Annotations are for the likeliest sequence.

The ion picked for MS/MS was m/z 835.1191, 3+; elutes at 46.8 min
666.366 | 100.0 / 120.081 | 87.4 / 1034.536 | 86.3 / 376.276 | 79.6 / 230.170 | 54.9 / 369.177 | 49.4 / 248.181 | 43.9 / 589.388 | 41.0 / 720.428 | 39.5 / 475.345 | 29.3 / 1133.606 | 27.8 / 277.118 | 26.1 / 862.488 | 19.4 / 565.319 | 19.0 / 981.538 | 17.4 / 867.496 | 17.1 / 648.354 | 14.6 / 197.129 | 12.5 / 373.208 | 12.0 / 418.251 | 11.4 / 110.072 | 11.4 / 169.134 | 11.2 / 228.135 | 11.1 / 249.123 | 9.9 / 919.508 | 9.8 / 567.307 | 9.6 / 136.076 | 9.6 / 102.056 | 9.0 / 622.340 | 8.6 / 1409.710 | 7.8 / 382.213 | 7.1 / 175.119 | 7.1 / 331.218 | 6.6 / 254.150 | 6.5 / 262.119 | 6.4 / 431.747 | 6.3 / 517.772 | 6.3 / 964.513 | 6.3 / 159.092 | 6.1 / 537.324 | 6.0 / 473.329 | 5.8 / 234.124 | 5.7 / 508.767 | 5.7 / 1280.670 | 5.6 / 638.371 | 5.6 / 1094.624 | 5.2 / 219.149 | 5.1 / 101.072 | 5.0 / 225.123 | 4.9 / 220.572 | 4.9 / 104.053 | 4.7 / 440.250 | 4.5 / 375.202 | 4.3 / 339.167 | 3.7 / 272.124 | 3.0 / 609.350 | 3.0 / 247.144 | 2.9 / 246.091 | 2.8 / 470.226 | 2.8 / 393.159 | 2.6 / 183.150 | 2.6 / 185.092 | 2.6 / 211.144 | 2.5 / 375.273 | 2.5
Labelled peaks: [(102.056, "imm E"), (104.053, "imm M"), (120.081, "imm F"), (169.134, "internal PV-CO"), (197.129, "internal PV"), (219.149, "internal VF-CO"), (228.135, "internal LN"), (230.170, "whole tag"), (234.124, "internal NF-CO"), (246.091, "internal MN"), (247.144, "internal VF"), (249.123, "internal FT"), (254.150, "internal PVG"), (262.119, "internal NF"), (272.124, "internal VGD"), (277.118, "internal FE"), (331.218, "b(1)"), (369.177, "internal PVGD"), (375.202, "internal LNF"), (376.276, "y(1)"), (393.159, "internal NFM"), (418.251, "b(2)"), (475.345, "y(2)"), (537.324, "a(3)"), (565.319, "b(3)"), (589.388, "y(3)"), (638.371, "a(4)"), (648.354, "b(4)-H2O"), (666.366, "b(4)"), (720.428, "y(4)"), (862.488, "b(6)"), (867.496, "y(5)"), (919.508, "b(7)"), (964.513, "y(6)-NH3"), (981.538, "y(6)"), (1034.536, "b(8)"), (1094.624, "y(7)"), (1133.606, "b(9)"), (1280.670, "b(10)"), (1409.710, "b(11)")]
Suggested sequence: (tmt)-TSFTPVGDVFELNFMNVK(tmt) (99%)
PTMs: a TMT 6/10/11-plex tag on the N-terminus and a TMT 6/10/11-plex tag on K18
Monoisotopic mass: 2502.3234 Da
Mass error: +4.8 ppm
Explained intensity: 83%
Order not shown by the fragments: P5-V6

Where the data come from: Sample origin: Homo sapiens. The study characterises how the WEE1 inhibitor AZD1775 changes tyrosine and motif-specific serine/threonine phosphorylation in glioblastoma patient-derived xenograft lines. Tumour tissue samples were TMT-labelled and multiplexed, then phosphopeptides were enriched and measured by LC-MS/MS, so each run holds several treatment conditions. The proteins had been digested by trypsin. Dissociation method: HCD.